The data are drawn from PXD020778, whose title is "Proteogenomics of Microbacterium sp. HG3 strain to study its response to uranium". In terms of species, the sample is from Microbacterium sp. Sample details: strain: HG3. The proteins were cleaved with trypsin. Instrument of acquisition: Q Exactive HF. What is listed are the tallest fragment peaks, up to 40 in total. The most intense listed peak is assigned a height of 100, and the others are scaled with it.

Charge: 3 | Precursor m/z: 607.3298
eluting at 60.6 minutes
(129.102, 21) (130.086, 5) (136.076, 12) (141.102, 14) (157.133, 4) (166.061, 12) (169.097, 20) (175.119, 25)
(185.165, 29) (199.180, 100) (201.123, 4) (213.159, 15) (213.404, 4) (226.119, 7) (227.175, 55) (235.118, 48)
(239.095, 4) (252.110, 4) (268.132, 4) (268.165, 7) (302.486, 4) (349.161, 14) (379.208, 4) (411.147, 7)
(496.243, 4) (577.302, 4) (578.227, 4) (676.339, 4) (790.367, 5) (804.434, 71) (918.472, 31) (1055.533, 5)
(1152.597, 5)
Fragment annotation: 175.119 -> y1, 379.208 -> y3, 804.434 -> y8, 918.472 -> y9, 1055.533 -> y10, 1152.597 -> y11, 227.175 -> b2, 199.180 -> a2, 185.165 -> internal LV-28, 213.159 -> internal LV, 235.118 -> internal PH, 252.110 -> internal HN, 349.161 -> internal PHN
Putative IDs:
* IILVNDPHNPTGAVFGR [0.90]
Precursor error: -3.6 ppm
Explained intensity: 73%